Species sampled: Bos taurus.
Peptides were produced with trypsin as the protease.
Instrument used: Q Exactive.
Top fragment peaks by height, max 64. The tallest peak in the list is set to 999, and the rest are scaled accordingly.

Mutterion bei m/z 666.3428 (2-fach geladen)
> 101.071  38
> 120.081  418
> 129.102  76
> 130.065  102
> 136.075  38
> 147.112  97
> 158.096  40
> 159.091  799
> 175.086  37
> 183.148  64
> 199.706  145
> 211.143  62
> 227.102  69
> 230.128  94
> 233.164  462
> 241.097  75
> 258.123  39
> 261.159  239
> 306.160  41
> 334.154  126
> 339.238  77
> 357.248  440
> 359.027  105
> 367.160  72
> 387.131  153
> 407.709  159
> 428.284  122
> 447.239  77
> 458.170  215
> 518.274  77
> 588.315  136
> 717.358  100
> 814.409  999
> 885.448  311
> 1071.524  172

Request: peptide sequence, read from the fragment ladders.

Since the precursor at m/z 666.3428 has charge 2+, its neutral mass is 1330.671 Da.

y fragments, read from the C-terminus, starting with one water and one proton (19.018):
y1 147.112: +128.094 = K
y3 357.248: +210.136 = a gap, perhaps L/I + P
y4 428.284: +71.036 = A
y5 588.315: +160.031 = C(+57.02)
y6 717.358: +129.043 = E
y7 814.409: +97.051 = P
y8 885.448: +71.039 = A
y9 1071.524: +186.076 = W
The whole peptide (MH+) lies 260.15 above the last y ion, matching a gap, perhaps F + L/I

The b series is read from the N-terminus and starts from a proton (1.007):
b2 261.159: +260.152 = a gap, perhaps F + L/I
b3 447.239: +186.080 = W
b4 518.274: +71.035 = A

Sequence with mass gaps: <260.152>WAPEC(cam)A<210.136>K.

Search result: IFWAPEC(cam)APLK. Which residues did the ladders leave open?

- IF: calculated 260.152, observed 260.152
- PL: calculated 210.137, observed 210.136
Whole peptide: calculated 1330.674 Da, measured 1330.671.

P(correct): 99%
Peak labels: y1 147.112, y3 357.248, y4 428.284, y5 588.315, y6 717.358, y7 814.409, y7++ 407.709, y8 885.448, y9 1071.524, b2 261.159, b3 447.239, b4 518.274, y1-H2O 129.102, y3-H2O 339.238, a2 233.164, int. PL-CO 183.148, int. PL 211.143, int. PE 227.102, int. WA-CO 230.128, int. WA 258.123, int. FW-CO 306.160, int. FW 334.154, int. PEC(cam) 387.131, int. APEC(cam) 458.170, imm(F) 120.081, imm(W) 159.091